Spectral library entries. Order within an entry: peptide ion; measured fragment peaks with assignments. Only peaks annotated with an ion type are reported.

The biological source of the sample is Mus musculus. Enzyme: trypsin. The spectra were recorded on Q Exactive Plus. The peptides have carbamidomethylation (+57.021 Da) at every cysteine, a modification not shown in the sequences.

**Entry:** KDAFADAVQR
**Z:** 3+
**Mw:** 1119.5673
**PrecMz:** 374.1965
         m/z  intensidade   atribuição
     84.0811          999   imm. K-NH3
    303.1766          987           y2
    175.1184          655           y1
    120.0807          619       imm. F
    402.2453          561           y3
    473.2812          421           y4
    462.2324          345           b4
     88.0397          312       imm. D
    286.1503          276       y2-NH3
    588.3075          254           y5
    244.1282          248           b2
    648.2941          238           b6
    533.2678          197           b5
     84.0448          196   imm. Q-NH3
    315.1649          180           b3
    226.1172          119       b2-H2O
Posterior probability: 0.99

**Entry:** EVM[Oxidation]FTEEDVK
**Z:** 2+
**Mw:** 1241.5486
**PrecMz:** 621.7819
         m/z  intensidade   atribuição
    358.1421          999       b3-H2O
    201.1231          778           a2
    246.1807          712           y2
    867.4091          624           y7
    147.1124          581           y1
    720.3423          562           y6
    129.1022          533       y1-H2O
    619.2914          341           y5
    130.0862          267       y1-NH3
   1014.4344          206           y8
    361.2061          188           y3
    490.2490          186           y4
    950.4404          185     y8-CH4SO
    120.0808          158       imm. F
    102.0552          142           a1
    229.1183          132           b2
Posterior probability: 0.99

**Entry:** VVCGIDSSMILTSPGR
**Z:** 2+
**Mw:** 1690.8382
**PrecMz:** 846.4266
         m/z  intensidade   atribuição
   1163.5695          999          y11
   1333.6715          551          y13
   1048.5436          484          y10
    630.3564          474           y6
    133.0428          401  imm. C(cam)
    171.1487          387           a2
    329.1917          364           y3
    517.2720          359           y5
    743.4389          306           y7
   1493.7002          291          y14
    218.0588          283       int CG
    961.5137          269           y9
    331.1425          265      int CGI
    874.4801          222           y8
    446.1693          217     int CGID
    199.1437          200           b2
   1276.6586          194          y12
    175.1186          141           y1
    359.1755          128           b3
    430.2136          115     int VCGI
    155.0811           85       int PG
    312.1656           85       y3-NH3
    317.1266           85      int VCG
Posterior probability: 0.99

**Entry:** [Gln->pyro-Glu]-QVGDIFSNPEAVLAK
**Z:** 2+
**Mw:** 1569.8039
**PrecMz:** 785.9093
         m/z  intensidade   atribuição
    383.1558          999           b4
    468.2450          574           a5
    928.5118          435           y9
    727.4337          417           y7
   1075.5796          397          y10
    120.0809          325       imm. F
    496.2392          256           b5
    331.2316          203           y3
    183.1127          193           a2
    211.1076          176           b2
    147.1123          160           y1
    355.1600          146           a4
    298.1395          144      int PEA
    129.1020          141       y1-H2O
    841.4763          129           y8
    218.1488          121           y2
    430.3014           69           y4
    201.1233           62       y2-NH3
    173.0559           62       int GD
    240.1347           62           a3
    268.1279           58           b3
    643.3125           57           b6
    397.2084           56     int PEAV
    185.1269           56       int LA
    501.3372           54           y5
    130.0862           53       y1-NH3
    212.1027           50       int NP
    227.1023           49       int PE
    412.1833           42     int NPEA
Posterior probability: 0.99